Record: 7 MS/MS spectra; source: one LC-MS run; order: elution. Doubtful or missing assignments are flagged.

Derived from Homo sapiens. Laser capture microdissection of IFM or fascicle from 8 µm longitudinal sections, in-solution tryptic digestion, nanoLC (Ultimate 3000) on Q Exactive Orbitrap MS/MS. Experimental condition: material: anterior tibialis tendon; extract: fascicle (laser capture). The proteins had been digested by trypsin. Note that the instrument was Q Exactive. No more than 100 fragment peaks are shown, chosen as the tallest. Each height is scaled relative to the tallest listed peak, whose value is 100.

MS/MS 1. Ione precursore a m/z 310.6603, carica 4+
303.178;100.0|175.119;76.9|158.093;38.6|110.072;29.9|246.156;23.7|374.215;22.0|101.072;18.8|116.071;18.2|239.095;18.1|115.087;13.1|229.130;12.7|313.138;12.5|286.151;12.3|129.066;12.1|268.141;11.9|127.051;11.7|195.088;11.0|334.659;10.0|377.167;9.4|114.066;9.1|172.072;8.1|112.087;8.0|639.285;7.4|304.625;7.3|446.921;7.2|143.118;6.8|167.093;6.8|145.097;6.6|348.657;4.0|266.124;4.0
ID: NGDKGH[Oxidation]AGLAGAR (70%)
Annotation:
- y3, 303.18
- y1, 175.12
- y1-NH3, 158.09
- imm(H), 110.07
- y2, 246.16
- y4, 374.22
- internal AG-CO, 101.07
- y2-NH3, 229.13
- b6^2, 313.14
- y3-NH3, 286.15
- internal AG, 129.07
- b8^2, 377.17
- b2, 172.07
- imm(R-NH3), 112.09
- b6-NH3^2, 304.63
- b7^2, 348.66

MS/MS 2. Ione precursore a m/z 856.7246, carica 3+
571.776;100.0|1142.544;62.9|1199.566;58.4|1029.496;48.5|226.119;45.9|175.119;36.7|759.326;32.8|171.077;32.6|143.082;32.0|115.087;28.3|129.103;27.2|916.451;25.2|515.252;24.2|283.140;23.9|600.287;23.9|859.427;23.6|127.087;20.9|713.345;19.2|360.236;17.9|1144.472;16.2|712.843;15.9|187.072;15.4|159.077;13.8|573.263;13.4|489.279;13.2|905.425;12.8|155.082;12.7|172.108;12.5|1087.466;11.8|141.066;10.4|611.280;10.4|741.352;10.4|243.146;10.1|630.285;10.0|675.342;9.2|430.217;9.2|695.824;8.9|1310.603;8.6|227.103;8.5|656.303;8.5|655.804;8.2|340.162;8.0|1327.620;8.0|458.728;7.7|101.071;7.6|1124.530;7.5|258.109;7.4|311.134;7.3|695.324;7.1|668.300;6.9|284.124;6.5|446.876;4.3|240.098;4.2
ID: GESGNKGEP[Oxidation]GSAGPQGP[Oxidation]P[Oxidation]GPSGEEGKR (70%)
Annotation:
- y11^2, 571.78
- y11, 1142.54
- y12, 1199.57
- y10, 1029.50
- internal PQ, 226.12
- y1, 175.12
- b8, 759.33
- internal P[Oxidation]G, 171.08
- internal P[Oxidation]G-CO, 143.08
- y9, 916.45
- y10^2, 515.25
- internal GPQ, 283.14
- y12^2, 600.29
- y8, 859.43
- internal GP-CO, 127.09
- y14^2+i, 713.35
- y3, 360.24
- y14^2, 712.84
- b2, 187.07
- a2, 159.08
- b6, 573.26
- y4, 489.28
- y19^2, 905.43
- internal GP, 155.08
- y3-NH3^2, 172.11
- b12, 1087.47
- y15^2, 741.35
- internal NK, 243.15
- b7, 630.29
- y6, 675.34
- y8^2, 430.22
- y13-NH3, 1310.60
- internal P[Oxidation]P[Oxidation], 227.10
- y13-NH3^2+i, 656.30
- y13-NH3^2, 655.80
- internal GPQG, 340.16
- y13, 1327.62
- y9^2, 458.73
- imm(Q), 101.07
- y11-H2O, 1124.53
- internal P[Oxidation]GS, 258.11
- internal GP[Oxidation]P[Oxidation], 284.12
- internal P[Oxidation]GS-H2O, 240.10

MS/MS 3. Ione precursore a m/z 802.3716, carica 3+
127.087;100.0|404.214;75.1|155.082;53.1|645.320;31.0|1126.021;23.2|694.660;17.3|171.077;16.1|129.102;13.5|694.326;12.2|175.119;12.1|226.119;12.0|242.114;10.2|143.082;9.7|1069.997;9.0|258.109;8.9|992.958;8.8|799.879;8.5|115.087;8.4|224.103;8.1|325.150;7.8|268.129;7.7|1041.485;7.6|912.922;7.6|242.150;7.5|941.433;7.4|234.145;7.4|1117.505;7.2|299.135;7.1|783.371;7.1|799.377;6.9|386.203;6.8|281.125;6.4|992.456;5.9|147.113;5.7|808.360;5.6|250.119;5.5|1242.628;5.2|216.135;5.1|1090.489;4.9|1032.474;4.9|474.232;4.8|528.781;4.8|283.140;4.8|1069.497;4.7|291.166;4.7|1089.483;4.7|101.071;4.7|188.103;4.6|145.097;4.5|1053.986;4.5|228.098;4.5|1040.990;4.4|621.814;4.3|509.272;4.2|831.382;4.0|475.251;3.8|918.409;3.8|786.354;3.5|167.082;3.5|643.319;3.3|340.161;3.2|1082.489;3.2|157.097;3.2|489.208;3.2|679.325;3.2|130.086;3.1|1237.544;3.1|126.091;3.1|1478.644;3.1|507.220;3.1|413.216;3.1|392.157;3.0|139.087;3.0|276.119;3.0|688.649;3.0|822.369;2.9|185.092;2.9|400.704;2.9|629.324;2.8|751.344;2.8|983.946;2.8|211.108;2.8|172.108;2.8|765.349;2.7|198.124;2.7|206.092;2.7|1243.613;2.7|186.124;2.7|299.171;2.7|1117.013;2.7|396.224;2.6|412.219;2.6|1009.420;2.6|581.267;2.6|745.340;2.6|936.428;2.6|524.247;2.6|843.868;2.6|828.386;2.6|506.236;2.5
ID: GPSGPQGP[Oxidation]GGP[Oxidation]P[Oxidation]GPKGNSGEP[Oxidation]GAP[Oxidation]GSK (35%); else GPSGPQGP[Oxidation]GGPP[Oxidation]GP[Oxidation]KGNSGEP[Oxidation]GAP[Oxidation]GSK (35%)
Annotation (best match):
- a2, 127.09
- y4, 404.21
- b2, 155.08
- y7, 645.32
- y25^2, 1126.02
- internal GP[Oxidation], 171.08
- y1-H2O, 129.10
- internal PQ, 226.12
- b3, 242.11
- internal GP[Oxidation]-CO, 143.08
- internal P[Oxidation]GS, 258.11
- y17^2+i, 799.88
- b3-H2O, 224.10
- internal P[Oxidation]GP, 268.13
- y20^2, 912.92
- y21^2, 941.43
- y2, 234.15
- y25-NH3^2, 1117.51
- b4, 299.14
- y17^2, 799.38
- y4-H2O, 386.20
- b4-H2O, 281.13
- y1, 147.11
- b10, 808.36
- y2-H2O, 216.14
- y12+i, 1090.49
- internal GPQ, 283.14
- y3, 291.17
- y12, 1089.48
- imm(Q), 101.07
- y23^2, 1053.99
- internal GP[Oxidation]G, 228.10
- internal P[Oxidation]P[Oxidation]GPK, 509.27
- y9, 831.38
- y5, 475.25
- y10, 918.41
- internal PS-H2O, 167.08
- internal GPQG, 340.16
- internal PS-CO, 157.10
- y1-NH3, 130.09
- b6-NH3, 507.22
- internal PS, 185.09
- b9, 751.34
- internal PQ-CO, 198.12
- internal KG, 186.12
- y25-H2O^2, 1117.01
- internal P[Oxidation]GPK, 396.22
- b7, 581.27
- b6, 524.25
- b6-H2O, 506.24

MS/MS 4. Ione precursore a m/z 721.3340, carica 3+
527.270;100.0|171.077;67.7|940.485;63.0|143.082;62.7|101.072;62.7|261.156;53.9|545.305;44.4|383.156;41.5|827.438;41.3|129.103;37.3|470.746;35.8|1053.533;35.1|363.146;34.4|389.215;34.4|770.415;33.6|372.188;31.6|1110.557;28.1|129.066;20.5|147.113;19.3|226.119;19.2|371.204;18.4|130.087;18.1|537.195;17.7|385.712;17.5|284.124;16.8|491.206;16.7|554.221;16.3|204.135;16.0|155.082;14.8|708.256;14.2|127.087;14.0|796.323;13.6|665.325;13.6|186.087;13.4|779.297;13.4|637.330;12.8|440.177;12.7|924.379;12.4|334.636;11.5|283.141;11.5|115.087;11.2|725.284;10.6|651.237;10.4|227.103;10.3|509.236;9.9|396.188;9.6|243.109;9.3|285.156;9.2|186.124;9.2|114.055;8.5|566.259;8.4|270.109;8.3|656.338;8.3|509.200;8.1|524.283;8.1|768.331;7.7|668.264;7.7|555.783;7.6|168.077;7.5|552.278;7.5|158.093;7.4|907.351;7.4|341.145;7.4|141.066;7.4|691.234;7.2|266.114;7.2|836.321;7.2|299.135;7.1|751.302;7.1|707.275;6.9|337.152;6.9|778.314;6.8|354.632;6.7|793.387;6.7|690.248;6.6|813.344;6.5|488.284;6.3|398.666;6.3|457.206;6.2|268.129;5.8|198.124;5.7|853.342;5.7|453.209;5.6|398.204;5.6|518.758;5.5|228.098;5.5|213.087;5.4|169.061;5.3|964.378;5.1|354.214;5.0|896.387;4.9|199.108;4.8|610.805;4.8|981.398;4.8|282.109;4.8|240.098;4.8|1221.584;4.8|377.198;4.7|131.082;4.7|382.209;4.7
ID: GAP[Oxidation]GPDGNNGAQGP[Oxidation]P[Oxidation]GPQGVQGGK (60%); else GAPGP[Oxidation]DGNNGAQGP[Oxidation]P[Oxidation]GPQGVQGGK (15%)
Annotation (best match):
- y11^2, 527.27
- internal P[Oxidation]G, 171.08
- y10, 940.49
- internal P[Oxidation]G-CO, 143.08
- a2, 101.07
- y3, 261.16
- y6, 545.31
- internal P[Oxidation]GPD, 383.16
- y9, 827.44
- y1-H2O, 129.10
- y10^2, 470.75
- y11, 1053.53
- y4, 389.22
- y8, 770.42
- y4-NH3, 372.19
- y12, 1110.56
- b2, 129.07
- y1, 147.11
- internal PQ, 226.12
- y4-H2O, 371.20
- y1-NH3, 130.09
- y8^2, 385.71
- internal GP[Oxidation]P[Oxidation], 284.12
- internal P[Oxidation]GPDGN, 554.22
- y2, 204.14
- internal GP, 155.08
- internal GP-CO, 127.09
- b9, 796.32
- internal QG, 186.09
- b9-NH3, 779.30
- internal P[Oxidation]GPDG, 440.18
- b11, 924.38
- internal GPQ, 283.14
- internal P[Oxidation]P[Oxidation], 227.10
- internal P[Oxidation]P[Oxidation]GPQ, 509.24
- b5, 396.19
- internal NGA, 243.11
- internal QGV, 285.16
- y2-H2O, 186.12
- internal P[Oxidation]P[Oxidation]GPQG, 566.26
- internal GPD, 270.11
- y7-NH3, 656.34
- a9, 768.33
- y12^2, 555.78
- internal P[Oxidation]GPQGV, 552.28
- internal QG-CO, 158.09
- b11-NH3, 907.35
- internal GP[Oxidation]P[Oxidation]G, 341.15
- b10-NH3, 836.32
- b4, 299.14
- b9-H2O, 778.31
- y5, 488.28
- internal P[Oxidation]GP, 268.13
- internal PQ-CO, 198.12
- b10, 853.34
- internal P[Oxidation]GPQG, 453.21
- y11-NH3^2, 518.76
- internal PD, 213.09
- a11, 896.39
- internal P[Oxidation]P[Oxidation]-CO, 199.11
- y13-NH3, 1221.58
- y8-NH3^2, 377.20
- y3^2, 131.08
- internal PQGV, 382.21

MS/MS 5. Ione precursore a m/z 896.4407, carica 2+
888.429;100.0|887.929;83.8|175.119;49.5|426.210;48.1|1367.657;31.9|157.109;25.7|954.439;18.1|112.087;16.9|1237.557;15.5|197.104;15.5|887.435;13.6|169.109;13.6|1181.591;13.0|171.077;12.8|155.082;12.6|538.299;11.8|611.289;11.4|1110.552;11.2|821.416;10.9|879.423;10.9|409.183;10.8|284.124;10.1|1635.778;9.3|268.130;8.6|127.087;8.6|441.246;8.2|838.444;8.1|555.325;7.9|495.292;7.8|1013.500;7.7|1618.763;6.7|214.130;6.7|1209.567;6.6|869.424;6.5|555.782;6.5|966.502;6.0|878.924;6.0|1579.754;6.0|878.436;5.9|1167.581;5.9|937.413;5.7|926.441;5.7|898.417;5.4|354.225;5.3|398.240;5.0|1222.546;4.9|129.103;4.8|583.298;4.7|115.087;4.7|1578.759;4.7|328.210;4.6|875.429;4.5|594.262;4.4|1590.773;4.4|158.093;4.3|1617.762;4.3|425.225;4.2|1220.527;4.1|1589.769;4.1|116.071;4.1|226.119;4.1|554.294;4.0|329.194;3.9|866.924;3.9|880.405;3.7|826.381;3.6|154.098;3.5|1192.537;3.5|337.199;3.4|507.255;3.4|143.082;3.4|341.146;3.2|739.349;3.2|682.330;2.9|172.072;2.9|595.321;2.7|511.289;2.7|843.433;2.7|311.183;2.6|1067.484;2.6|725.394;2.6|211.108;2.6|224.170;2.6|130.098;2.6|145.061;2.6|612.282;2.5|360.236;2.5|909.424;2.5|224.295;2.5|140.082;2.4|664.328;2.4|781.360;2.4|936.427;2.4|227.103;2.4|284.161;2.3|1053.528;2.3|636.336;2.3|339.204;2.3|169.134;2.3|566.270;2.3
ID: RGPNGEAGSAGP[Oxidation]P[Oxidation]GPP[Oxidation]GLR (75%)
Annotation:
- precursor-NH3^2+i, 888.43
- precursor-NH3^2, 887.93
- y1, 175.12
- y15, 1367.66
- y1-H2O, 157.11
- b11, 954.44
- imm(R-NH3), 112.09
- b14, 1237.56
- b2-NH3, 197.10
- precursor-H2O^2, 887.44
- y13, 1181.59
- internal GP[Oxidation], 171.08
- internal GP, 155.08
- y5-NH3, 538.30
- b6, 611.29
- y12, 1110.55
- y8-NH3, 821.42
- internal GP[Oxidation]P[Oxidation], 284.12
- y18, 1635.78
- internal P[Oxidation]GP, 268.13
- internal GP-CO, 127.09
- y4-NH3, 441.25
- y8, 838.44
- y5, 555.33
- b18+i, 1618.76
- b2, 214.13
- a14, 1209.57
- y12^2, 555.78
- y10, 966.50
- y17+i, 1579.75
- y9-NH3, 878.44
- b11-NH3, 937.41
- a11, 926.44
- a6, 583.30
- y17, 1578.76
- b6-NH3, 594.26
- a18+i, 1590.77
- y1-NH3, 158.09
- b18, 1617.76
- b4, 425.23
- b14-NH3, 1220.53
- a18, 1589.77
- b9, 826.38
- internal GP[Oxidation]-CO, 143.08
- internal GP[Oxidation]P[Oxidation]G, 341.15
- b8, 739.35
- b7, 682.33
- internal NG, 172.07
- y6-NH3, 595.32
- b3, 311.18
- b12, 1067.48
- y7, 725.39
- internal PP[Oxidation], 211.11
- internal GS, 145.06
- y17-NH3^2, 781.36
- b11-H2O, 936.43
- internal P[Oxidation]P[Oxidation], 227.10
- internal P[Oxidation]GL, 284.16
- y11, 1053.53

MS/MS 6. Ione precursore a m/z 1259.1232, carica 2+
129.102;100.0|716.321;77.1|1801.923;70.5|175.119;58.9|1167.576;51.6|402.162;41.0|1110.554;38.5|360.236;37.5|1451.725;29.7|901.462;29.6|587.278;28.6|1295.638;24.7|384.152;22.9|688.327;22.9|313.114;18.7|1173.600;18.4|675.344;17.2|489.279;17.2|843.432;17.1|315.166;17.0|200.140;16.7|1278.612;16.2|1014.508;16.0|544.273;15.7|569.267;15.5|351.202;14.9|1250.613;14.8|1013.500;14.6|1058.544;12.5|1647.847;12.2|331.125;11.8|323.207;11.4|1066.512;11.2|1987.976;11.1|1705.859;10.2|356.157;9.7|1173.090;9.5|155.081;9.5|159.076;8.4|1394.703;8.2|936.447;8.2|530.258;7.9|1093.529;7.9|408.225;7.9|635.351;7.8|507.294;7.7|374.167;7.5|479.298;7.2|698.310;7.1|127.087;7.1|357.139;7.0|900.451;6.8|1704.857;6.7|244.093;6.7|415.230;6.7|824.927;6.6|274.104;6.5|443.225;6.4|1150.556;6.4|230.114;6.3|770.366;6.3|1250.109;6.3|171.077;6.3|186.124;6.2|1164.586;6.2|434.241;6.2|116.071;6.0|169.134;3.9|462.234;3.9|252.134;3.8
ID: GDTGAKGEPGPVGVQGPP[Oxidation]GPAGEEGKR (90%)
Calculated mass: 2516.2255 Da; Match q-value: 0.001; Protein: Collagen alpha-1(I) chain (COL1A1, P02452); Organism: Homo sapiens
Annotation:
- b8, 716.32
- y19, 1801.92
- y1, 175.12
- y12, 1167.58
- b5, 402.16
- y11, 1110.55
- y3, 360.24
- y15, 1451.73
- y19^2, 901.46
- b7, 587.28
- y13, 1295.64
- b5-H2O, 384.15
- a8, 688.33
- b4-H2O, 313.11
- y25^2+i, 1173.60
- y6, 675.34
- y4, 489.28
- y8, 843.43
- internal KGE, 315.17
- internal AK, 200.14
- y13-NH3, 1278.61
- y10+i, 1014.51
- b7-H2O, 569.27
- internal PGPV, 351.20
- precursor-NH3^2, 1250.61
- y10, 1013.50
- y22^2, 1058.54
- y17, 1647.85
- b4, 331.13
- b12, 1066.51
- y21, 1987.98
- y18+i, 1705.86
- y25^2, 1173.09
- internal PG, 155.08
- internal TG, 159.08
- y14, 1394.70
- b6, 530.26
- y11-NH3, 1093.53
- internal PGPVG, 408.23
- internal PGPVGV, 507.29
- a5, 374.17
- b8-H2O, 698.31
- internal PG-CO, 127.09
- y9, 900.45
- y18, 1704.86
- b3, 274.10
- y12-NH3, 1150.56
- internal TGA, 230.11
- precursor-H2O^2, 1250.11
- internal P[Oxidation]G, 171.08
- internal KG, 186.12
- y25-NH3^2, 1164.59
- internal PGP, 252.13

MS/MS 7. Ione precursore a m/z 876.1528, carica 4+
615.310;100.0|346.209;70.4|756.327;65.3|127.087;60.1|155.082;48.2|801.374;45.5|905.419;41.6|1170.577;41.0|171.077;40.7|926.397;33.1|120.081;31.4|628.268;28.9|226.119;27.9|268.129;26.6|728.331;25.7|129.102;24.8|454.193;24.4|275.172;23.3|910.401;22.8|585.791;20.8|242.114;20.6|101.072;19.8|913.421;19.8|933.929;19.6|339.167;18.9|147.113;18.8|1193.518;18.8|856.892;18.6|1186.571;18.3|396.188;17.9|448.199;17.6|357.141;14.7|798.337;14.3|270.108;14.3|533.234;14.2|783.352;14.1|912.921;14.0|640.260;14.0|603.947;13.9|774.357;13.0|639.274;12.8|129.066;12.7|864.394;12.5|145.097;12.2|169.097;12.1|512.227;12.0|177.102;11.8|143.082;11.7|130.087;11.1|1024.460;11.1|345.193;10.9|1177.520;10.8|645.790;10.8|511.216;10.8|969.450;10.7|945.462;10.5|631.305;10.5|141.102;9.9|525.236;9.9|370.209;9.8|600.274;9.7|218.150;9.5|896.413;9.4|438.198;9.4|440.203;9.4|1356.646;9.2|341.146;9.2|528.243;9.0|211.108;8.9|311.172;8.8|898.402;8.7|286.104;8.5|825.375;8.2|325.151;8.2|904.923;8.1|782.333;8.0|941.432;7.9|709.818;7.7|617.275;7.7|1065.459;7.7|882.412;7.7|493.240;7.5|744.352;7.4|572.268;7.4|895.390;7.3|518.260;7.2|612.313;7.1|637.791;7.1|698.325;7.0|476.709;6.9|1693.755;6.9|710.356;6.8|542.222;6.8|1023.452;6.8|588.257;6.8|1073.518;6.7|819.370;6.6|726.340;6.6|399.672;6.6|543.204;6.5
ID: none found